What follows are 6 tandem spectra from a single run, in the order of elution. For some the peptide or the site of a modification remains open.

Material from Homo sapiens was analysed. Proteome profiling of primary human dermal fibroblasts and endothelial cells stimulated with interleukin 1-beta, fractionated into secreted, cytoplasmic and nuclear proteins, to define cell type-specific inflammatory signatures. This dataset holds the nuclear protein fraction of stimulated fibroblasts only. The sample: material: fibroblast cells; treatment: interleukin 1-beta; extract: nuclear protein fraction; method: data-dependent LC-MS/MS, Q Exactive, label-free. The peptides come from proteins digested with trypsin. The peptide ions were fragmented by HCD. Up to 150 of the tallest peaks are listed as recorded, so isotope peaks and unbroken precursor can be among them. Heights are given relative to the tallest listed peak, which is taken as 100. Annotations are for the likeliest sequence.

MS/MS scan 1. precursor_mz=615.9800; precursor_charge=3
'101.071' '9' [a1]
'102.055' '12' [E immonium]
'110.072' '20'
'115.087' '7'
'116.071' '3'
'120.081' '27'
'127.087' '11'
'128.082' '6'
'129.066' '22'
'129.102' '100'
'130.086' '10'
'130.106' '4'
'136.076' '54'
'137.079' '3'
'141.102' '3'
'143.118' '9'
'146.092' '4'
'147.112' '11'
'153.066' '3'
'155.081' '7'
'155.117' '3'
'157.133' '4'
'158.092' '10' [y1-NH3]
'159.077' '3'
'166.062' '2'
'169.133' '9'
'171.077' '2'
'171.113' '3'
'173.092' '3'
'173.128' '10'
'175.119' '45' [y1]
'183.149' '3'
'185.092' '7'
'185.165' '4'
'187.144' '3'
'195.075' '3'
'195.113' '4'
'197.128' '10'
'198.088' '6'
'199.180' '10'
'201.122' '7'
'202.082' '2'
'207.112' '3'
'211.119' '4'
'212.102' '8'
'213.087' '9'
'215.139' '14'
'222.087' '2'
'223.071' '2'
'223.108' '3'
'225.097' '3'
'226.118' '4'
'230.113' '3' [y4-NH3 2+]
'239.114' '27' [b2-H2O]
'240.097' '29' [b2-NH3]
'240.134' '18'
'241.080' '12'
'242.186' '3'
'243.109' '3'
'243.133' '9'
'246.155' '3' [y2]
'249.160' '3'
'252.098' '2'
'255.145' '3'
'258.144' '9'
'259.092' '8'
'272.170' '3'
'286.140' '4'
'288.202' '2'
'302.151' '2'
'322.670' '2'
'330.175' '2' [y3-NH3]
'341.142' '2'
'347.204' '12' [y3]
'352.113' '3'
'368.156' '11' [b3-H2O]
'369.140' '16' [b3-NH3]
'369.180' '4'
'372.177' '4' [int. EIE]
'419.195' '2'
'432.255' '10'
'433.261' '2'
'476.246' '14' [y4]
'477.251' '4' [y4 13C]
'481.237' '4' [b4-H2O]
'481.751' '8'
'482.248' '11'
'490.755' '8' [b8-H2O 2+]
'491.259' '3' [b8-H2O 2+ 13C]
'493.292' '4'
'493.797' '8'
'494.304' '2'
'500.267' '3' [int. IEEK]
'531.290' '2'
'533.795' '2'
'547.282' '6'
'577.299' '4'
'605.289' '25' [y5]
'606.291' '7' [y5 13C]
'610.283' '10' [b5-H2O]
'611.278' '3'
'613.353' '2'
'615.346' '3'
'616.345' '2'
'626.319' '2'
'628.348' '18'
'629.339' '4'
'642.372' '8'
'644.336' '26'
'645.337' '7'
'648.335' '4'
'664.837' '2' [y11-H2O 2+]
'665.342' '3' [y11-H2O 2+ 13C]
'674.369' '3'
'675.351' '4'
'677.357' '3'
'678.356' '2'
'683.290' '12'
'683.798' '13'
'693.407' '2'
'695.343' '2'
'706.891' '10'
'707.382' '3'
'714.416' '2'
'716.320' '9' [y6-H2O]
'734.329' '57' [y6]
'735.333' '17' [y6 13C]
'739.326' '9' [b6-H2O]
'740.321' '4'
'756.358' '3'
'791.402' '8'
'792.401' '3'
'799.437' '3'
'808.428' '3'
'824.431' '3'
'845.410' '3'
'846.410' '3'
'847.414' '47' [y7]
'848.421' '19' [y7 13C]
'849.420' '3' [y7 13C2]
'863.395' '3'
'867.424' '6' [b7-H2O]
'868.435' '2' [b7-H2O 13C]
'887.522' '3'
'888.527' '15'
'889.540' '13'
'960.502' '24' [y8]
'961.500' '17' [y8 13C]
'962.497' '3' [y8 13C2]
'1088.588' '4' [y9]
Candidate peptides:
  QQEIEEKLIEEETAR via the M+1 peak [strong]
Modified residues: none
Residues whose order the peaks leave open: Q1-E6

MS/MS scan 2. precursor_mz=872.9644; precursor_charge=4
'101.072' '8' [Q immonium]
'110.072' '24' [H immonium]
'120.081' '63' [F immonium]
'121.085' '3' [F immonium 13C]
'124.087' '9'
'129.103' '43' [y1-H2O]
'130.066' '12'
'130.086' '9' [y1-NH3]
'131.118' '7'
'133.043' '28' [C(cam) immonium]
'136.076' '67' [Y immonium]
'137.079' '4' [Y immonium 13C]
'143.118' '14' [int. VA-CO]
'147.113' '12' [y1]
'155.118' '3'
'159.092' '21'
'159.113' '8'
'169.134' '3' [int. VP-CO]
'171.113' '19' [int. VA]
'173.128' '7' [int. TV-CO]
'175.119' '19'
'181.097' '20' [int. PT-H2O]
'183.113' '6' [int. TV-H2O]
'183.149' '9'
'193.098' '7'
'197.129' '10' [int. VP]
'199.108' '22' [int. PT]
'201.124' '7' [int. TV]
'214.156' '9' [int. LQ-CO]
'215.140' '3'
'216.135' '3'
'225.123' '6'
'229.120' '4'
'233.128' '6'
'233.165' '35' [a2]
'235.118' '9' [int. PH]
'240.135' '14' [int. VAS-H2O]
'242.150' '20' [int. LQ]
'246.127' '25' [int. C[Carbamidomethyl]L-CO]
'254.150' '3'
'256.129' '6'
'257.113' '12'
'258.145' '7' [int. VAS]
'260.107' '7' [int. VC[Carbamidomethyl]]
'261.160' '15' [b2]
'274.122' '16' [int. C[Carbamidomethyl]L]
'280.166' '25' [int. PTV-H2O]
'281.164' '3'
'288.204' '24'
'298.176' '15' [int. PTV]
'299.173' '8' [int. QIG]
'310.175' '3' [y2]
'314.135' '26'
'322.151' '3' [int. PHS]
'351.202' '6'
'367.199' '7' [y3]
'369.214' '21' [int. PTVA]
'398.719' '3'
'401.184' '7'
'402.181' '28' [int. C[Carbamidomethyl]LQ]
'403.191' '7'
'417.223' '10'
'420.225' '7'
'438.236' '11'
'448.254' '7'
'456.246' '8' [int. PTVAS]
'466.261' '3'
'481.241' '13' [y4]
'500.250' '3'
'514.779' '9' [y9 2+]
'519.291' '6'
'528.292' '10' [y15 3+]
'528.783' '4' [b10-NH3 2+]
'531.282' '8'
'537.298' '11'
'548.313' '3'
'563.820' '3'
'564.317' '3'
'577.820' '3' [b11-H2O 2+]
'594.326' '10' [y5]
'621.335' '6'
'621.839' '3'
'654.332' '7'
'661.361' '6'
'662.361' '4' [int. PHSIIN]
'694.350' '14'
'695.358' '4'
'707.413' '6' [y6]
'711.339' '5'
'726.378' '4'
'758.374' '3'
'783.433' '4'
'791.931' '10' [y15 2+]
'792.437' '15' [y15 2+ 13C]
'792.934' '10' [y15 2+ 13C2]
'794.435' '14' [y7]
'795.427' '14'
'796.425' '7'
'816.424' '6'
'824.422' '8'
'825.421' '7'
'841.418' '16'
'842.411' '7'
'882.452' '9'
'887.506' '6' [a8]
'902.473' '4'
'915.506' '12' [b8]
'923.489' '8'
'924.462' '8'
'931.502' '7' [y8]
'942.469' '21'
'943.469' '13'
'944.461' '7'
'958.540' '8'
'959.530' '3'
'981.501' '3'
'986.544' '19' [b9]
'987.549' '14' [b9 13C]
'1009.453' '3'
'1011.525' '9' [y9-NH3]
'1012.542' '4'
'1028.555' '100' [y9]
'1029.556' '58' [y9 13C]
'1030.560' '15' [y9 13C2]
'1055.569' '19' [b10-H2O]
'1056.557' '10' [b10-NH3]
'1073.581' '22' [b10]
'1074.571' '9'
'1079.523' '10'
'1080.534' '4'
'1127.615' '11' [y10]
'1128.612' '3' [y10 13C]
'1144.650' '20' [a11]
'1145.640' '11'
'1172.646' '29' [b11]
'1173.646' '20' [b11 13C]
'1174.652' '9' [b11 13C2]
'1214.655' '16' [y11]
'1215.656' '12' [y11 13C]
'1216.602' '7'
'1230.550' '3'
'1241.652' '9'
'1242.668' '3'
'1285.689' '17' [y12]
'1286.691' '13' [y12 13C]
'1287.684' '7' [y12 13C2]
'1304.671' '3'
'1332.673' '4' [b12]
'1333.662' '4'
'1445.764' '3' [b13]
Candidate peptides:
  FLEGVRNVASVC[Carbamidomethyl]LQIGYPTVASVPHSIINGYK [very strong]
Modified residues: carbamidomethylation on C12
Residues whose order the peaks leave open: F1-L2, E3-V8, Q14-Y17, P18-V20

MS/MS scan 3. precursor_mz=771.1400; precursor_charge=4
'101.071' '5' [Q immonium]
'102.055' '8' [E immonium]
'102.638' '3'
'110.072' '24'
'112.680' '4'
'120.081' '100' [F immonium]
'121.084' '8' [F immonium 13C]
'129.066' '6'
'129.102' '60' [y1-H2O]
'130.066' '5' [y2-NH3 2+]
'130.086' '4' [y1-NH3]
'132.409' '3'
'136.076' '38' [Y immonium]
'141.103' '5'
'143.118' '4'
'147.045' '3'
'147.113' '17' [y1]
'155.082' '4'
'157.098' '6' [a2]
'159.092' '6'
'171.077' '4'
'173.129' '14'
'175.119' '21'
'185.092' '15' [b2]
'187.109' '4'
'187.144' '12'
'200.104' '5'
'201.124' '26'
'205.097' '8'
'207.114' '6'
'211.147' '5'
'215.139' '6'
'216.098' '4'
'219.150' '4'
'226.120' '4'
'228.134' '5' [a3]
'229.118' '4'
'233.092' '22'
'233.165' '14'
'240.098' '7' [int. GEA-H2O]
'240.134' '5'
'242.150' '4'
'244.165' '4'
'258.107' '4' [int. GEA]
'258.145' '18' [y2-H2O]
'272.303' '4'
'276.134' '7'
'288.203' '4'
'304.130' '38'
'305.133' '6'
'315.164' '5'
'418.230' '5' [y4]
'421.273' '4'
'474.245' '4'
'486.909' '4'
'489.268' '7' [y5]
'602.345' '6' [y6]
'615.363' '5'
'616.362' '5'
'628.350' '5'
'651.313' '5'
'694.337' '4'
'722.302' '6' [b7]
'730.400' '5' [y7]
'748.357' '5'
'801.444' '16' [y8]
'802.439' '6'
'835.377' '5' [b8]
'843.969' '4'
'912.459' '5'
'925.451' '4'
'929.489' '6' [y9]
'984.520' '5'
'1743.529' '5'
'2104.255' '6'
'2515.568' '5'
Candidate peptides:
  SPASDTYIVFGEAKIEDLSQQAQLAAAEK via the M+1 peak [moderate]
  SPASDTYIVFGEAKIEDLSQ[Deamidated]QAQLAAAEK [very weak]
Either deamidation, or the instrument picked a heavier isotope.

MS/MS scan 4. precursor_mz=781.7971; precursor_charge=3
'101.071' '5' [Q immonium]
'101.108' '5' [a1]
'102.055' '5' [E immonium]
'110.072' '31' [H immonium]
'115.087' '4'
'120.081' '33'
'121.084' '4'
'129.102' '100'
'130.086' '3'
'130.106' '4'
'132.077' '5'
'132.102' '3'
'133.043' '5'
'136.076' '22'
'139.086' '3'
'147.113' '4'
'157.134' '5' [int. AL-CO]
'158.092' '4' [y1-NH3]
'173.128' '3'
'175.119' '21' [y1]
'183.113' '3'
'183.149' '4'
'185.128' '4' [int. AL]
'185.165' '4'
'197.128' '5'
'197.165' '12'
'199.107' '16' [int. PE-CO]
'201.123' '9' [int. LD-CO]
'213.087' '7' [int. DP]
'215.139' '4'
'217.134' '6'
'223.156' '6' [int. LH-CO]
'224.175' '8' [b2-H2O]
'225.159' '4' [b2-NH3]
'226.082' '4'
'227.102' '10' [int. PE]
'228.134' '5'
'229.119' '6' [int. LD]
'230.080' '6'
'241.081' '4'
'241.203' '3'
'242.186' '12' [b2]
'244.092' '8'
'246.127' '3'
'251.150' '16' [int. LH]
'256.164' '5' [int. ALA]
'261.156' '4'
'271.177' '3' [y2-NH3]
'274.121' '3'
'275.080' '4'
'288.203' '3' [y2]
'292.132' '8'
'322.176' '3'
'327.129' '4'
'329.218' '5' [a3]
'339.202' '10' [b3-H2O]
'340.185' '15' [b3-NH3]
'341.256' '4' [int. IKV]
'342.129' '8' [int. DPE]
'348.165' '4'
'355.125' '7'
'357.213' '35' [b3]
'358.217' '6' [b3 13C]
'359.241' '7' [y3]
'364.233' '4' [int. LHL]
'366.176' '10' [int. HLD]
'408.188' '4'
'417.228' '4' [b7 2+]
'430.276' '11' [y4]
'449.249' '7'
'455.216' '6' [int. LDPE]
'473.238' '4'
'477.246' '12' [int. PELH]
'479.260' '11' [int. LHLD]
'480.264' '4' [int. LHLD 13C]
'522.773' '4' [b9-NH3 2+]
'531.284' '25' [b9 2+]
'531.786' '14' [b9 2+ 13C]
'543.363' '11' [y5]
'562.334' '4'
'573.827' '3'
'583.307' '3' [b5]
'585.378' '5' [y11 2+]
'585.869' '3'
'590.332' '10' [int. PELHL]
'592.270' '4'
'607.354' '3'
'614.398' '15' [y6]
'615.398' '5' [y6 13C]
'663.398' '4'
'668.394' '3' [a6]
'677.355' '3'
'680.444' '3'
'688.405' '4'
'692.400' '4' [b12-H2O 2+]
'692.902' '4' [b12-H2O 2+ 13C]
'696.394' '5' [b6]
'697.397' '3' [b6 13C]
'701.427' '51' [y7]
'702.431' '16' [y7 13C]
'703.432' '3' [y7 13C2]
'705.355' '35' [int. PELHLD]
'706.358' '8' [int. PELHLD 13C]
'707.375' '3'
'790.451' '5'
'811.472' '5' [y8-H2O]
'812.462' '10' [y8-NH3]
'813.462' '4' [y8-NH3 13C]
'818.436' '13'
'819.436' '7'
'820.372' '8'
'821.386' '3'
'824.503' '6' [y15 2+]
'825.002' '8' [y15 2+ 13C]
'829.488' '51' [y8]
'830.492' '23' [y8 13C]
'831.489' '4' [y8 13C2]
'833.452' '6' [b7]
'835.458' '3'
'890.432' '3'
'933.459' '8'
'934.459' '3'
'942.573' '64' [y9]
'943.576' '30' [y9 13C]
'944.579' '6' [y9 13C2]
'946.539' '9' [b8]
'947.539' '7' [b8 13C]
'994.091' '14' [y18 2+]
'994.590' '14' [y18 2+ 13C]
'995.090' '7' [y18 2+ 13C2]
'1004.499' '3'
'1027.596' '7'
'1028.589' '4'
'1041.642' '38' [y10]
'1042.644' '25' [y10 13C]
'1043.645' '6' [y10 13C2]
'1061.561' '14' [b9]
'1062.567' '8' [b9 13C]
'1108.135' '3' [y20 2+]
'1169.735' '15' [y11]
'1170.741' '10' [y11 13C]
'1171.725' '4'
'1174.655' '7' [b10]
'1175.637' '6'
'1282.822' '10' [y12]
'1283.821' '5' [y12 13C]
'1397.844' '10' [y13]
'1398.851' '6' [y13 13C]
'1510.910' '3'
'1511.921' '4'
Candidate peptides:
  KLDPELHLDIKVLQSALAAIR [very strong]
Modified residues: none
Residues whose order the peaks leave open: P4-E5

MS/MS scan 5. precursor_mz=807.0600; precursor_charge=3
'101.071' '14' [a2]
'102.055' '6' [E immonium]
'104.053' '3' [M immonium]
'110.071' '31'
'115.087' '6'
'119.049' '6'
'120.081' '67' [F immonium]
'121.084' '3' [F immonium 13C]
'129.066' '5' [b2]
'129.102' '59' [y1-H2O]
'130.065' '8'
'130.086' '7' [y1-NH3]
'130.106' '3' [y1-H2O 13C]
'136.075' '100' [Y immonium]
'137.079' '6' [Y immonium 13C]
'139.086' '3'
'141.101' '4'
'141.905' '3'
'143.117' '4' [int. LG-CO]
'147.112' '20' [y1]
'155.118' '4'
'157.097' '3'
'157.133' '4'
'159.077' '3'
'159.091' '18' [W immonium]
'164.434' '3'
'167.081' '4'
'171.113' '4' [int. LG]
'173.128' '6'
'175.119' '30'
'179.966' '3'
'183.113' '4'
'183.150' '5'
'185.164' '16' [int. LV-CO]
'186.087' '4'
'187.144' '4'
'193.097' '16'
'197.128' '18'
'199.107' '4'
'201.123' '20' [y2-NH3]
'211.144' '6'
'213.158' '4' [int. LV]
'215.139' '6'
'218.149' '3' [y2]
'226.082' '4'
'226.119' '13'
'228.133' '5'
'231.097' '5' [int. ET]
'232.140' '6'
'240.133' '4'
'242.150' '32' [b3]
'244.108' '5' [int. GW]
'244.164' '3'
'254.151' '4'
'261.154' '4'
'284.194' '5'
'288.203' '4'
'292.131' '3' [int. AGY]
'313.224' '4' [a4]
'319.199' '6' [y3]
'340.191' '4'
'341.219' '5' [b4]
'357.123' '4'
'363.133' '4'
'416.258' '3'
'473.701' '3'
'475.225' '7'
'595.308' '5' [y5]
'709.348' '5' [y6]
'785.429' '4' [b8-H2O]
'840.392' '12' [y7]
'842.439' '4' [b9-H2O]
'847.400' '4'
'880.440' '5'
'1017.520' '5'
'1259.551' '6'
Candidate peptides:
  GALVLGYEGWLAGYQ[Deamidated]MNFETAK [weak]
  GALVLGYEGWLAGYQMNFETAK via the M+1 peak [very weak]
Either deamidation, or the instrument picked a heavier isotope.

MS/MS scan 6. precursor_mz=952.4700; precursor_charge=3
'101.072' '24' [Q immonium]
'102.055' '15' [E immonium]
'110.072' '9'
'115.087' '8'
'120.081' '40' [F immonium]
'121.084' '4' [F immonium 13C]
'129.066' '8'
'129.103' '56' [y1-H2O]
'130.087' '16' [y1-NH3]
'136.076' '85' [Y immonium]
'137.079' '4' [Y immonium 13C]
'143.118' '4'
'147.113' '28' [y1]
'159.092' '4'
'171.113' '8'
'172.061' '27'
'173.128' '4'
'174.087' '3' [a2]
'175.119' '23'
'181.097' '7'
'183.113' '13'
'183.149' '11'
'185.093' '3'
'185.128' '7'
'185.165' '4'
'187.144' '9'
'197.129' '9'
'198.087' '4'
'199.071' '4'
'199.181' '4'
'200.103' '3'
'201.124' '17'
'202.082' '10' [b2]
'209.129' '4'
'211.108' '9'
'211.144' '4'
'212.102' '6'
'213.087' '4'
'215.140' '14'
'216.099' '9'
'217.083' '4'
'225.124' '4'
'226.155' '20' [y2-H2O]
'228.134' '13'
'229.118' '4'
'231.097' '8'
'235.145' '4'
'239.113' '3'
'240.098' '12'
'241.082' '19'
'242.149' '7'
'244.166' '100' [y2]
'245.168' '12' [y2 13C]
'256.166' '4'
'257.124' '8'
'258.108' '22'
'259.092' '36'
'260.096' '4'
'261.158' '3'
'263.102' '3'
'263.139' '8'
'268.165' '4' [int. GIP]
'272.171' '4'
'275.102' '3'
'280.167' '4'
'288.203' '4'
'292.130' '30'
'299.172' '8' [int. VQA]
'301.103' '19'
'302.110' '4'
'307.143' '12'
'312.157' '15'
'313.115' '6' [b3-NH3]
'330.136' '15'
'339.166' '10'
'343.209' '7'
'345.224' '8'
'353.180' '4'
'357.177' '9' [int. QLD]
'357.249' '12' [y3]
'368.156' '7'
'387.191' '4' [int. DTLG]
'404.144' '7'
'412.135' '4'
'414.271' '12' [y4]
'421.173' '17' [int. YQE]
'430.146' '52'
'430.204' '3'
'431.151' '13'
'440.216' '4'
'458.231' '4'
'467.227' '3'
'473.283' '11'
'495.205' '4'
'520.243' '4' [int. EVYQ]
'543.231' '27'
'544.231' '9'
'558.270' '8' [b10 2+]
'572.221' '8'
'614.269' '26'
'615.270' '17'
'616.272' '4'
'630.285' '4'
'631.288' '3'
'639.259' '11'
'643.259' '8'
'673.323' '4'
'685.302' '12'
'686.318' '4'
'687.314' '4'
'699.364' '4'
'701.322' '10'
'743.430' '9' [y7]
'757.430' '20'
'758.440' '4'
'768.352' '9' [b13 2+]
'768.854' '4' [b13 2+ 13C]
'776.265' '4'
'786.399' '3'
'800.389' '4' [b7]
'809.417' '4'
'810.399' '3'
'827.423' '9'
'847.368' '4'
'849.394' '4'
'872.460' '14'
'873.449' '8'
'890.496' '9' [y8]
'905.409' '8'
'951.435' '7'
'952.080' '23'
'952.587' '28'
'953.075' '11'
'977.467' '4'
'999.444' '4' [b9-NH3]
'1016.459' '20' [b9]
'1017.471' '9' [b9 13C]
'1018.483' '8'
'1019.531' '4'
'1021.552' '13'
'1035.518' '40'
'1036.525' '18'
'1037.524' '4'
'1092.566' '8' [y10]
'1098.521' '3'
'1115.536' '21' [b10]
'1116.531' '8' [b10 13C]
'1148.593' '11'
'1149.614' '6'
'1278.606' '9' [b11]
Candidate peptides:
  NSQLDKNSEVYQEVQAMFDTLGIPK via the M+1 peak [strong]
Modified residues: none
Residues whose order the peaks leave open: N1-S2, Q3-N7, S8-E9, Q12-E13, V14-Q15, A16-M17, D19-L21